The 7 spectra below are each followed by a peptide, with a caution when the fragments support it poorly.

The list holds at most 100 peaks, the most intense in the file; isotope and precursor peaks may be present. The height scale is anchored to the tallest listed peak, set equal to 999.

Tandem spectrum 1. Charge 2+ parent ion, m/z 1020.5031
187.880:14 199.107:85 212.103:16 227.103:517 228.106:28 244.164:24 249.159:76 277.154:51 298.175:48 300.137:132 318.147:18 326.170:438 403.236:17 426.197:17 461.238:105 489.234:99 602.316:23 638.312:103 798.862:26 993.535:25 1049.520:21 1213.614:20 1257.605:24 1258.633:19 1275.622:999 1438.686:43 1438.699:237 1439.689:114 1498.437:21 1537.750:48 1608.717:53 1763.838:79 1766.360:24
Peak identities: y2 +PK at 244.164; y10 at 1049.520; y12 +PE at 1275.622; y12²⁺ at 638.312; y13 +Y at 1438.686; y14 +V at 1537.750; y16 +PE at 1763.838; b2 +YL at 277.154; b5 +PEV at 602.316; y12-H2O at 1257.605; a2 at 249.159; int PE-CO at 199.107; int PE at 227.103; int LSP at 298.175; int PEV at 326.170; int PEVY at 489.234; int PE+i at 228.106
Call: YLPEVYPEGFQGTS(+27.99)LSPK (confidence 15%); or YLPEVYPEGFQGT(+27.99)SLSPK (confidence 15%); or YLPEVYPEGFQGTSLS(+27.99)PK (confidence 5%); or something else (confidence 65%)

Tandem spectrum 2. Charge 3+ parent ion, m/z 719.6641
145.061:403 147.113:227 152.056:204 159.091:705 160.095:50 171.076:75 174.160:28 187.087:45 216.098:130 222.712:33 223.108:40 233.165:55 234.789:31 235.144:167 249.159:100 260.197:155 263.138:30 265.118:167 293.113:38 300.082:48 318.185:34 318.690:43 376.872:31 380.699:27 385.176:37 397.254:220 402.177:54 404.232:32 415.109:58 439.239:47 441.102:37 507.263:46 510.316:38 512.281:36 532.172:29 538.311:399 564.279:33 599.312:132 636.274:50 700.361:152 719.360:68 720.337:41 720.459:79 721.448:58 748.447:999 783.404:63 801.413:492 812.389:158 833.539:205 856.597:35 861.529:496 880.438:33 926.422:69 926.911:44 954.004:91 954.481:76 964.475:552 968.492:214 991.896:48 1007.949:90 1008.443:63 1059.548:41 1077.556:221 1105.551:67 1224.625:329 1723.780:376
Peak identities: y1 +K at 147.113; y2 +I at 260.197; y3 +H at 397.254; y4 +N(+0.98) at 512.281; y5 +S at 599.312; y6 +T at 700.361; y7 +T at 801.413; y8 +Y at 964.475; y9 +L at 1077.556; y10 +F at 1224.625; b2 +SG at 145.061; b3 +A at 216.098; b4 +W at 402.177; y7-H2O at 783.404; y9-H2O at 1059.548; int YT at 265.118; immonium W at 159.091; immonium W+i at 160.095
Call: SGAWDDDSVFLYTTSN(+0.98)HIK (confidence 99%)

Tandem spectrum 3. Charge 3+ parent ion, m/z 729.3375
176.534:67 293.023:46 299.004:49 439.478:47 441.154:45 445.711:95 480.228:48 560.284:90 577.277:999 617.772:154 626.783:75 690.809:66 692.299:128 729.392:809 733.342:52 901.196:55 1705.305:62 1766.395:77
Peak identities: y4 at 480.228; y5 +P at 577.277; y6 +D at 692.299; b11²⁺ at 626.783; b12²⁺ +Q at 690.809; b7-H2O²⁺ at 445.711; b11-H2O²⁺ at 617.772
Call: EQLERHDTGADQIDPSSMR with an M+1 precursor (confidence 90%)

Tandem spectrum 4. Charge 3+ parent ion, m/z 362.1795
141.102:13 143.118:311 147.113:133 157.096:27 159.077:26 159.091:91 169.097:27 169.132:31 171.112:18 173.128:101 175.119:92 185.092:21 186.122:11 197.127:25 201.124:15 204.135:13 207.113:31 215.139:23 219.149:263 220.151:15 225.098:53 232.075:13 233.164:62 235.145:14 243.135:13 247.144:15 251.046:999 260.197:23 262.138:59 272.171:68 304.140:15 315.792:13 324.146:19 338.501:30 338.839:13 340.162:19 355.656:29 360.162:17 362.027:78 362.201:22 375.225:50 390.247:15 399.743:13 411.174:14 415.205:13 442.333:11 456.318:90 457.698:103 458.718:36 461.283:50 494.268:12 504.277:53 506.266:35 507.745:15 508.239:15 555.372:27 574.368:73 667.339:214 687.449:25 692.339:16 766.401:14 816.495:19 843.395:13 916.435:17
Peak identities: y1 +K at 147.113; y2 +D at 262.138; y3 +L at 375.225; y4 +M at 506.266; y5 +W at 692.339; y6²⁺ +H at 415.205; y7 +S at 916.435; y7²⁺ at 458.718; y8³⁺ +P at 338.501; b2 +AP at 169.097; b6²⁺ at 355.656; a2 at 141.102; immonium W at 159.091
Call: APSHWMLDK (confidence 90%)

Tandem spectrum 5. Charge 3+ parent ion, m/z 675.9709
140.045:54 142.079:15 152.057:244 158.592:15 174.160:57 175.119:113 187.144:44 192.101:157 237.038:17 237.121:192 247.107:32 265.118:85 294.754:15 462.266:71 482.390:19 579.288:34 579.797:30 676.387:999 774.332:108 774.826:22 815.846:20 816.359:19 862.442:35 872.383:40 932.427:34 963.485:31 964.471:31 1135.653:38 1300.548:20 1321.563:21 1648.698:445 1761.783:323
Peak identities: y1 +R at 175.119; y4 +STV at 462.266; y7 +DWV at 862.442; y8 +T at 963.485; y9²⁺ +H(+57.02) at 579.288; y12²⁺ +DDC(+57.02) at 774.332; y13 +T at 1648.698; y14 +I at 1761.783; b2 +YT at 265.118; y13-H2O²⁺ at 815.846; y14-H2O²⁺ at 872.383; b2-H2O at 247.107; a2 at 237.121; y12²⁺+i at 774.826
Call: YTITDDC(+57.02)H(+57.02)TDWVSTVR (confidence 70%); or something else (confidence 30%)

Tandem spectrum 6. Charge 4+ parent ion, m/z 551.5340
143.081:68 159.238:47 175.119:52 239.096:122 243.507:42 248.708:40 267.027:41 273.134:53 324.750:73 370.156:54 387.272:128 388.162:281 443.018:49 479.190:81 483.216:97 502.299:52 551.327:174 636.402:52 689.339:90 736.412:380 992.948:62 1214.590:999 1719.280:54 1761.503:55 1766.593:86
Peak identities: y1 +R at 175.119; y3 +VL at 387.272; y4 +N(+0.98) at 502.299; y6 +PH at 736.412; y10 at 1214.590; b2 +AA at 143.081; int PDEH at 479.190
Call: AAAEVLSALYPDEHPHN(+0.98)VLR (confidence 90%)

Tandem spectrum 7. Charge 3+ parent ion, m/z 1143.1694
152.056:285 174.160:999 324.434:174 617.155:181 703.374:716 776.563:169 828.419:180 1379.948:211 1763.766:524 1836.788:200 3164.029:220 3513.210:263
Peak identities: y6 at 703.374; b7 at 828.419; b15 at 1763.766
Call: RLEDTVNLEDYGDDQENQEDENTPTNFPK with an M+2 precursor (confidence 60%); or something else (confidence 40%)

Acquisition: The sample under study is from Caenorhabditis elegans. RNA pulldown study to find proteins that read 5-methylcytosine (m5C) and its oxidised derivatives (hm5C, hm5Cm, f5C) in C. elegans. Biotinylated RNA baits carrying modified cytosines in single-strand, double-strand and loop contexts were incubated with whole-worm lysates from gravid adults, with beads-only and unmodified-C baits as controls, in biological triplicate. The digestion used trypsin. Note that the instrument was Q Exactive. Fragment peaks have been charge-reduced to 1+ wherever their charge could be determined.